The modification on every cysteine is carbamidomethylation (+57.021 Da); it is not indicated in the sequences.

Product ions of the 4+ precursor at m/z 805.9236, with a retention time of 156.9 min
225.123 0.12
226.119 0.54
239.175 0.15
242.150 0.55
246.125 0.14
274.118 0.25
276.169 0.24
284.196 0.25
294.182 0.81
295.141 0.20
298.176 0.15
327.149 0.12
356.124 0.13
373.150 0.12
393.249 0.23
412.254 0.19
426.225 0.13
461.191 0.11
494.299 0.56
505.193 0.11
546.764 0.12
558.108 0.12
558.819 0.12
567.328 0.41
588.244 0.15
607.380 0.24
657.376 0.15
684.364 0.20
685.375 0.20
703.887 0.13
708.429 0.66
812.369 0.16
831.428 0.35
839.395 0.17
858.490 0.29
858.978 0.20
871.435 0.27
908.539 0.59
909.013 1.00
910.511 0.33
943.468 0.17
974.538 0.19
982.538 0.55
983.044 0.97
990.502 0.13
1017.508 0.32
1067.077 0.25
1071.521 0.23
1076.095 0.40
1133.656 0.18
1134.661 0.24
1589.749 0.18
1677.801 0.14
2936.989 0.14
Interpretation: AVLQSWADAEWFTSRPELPQSLTITVFK (prob. 99%)
PTMs: none; Formula: C150H226N36O43; Monoisotopic mass: 3219.6605 Da; Mass error: +1.5 ppm; Backbone bonds with an ion: 16 of 27; Protein: Aconitate hydratase B (acnB, Q1LCH1); Taxon: Cupriavidus metallidurans; Residues whose order the peaks leave open: A1-V2, S5-W6, A7-D8, A9-E10, S14-L18, P19-Q20, S21-L22, F27-K28
Annotation: 226.119 internal-PQ, 242.150 internal-LQ, 246.125 internal-SW-CO, 274.118 internal-SW, 276.169 y2-H2O, 284.196 b3, 294.182 y2, 373.150 internal-WAD, 393.249 y3, 412.254 b4, 494.299 y4, 558.819 y10-NH3^2+, 567.328 y10^2+, 607.380 y5, 657.376 a6, 685.375 b6, 708.429 y6, 858.490 y15^2+, 871.435 b8, 908.539 y8, 909.013 y16^2+, 982.538 y17^2+, 983.044 y17^2+ iso1, 1017.508 y26^3+, 1067.077 y18-NH3^2+, 1071.521 b10, 1133.656 y10, 1134.661 y10 iso1

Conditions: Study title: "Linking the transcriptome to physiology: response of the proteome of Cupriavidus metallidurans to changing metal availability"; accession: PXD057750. Material from Cupriavidus metallidurans CH34 was analysed. The peptides come from proteins digested with trypsin. Acquisition: HCD on Orbitrap Exploris 480.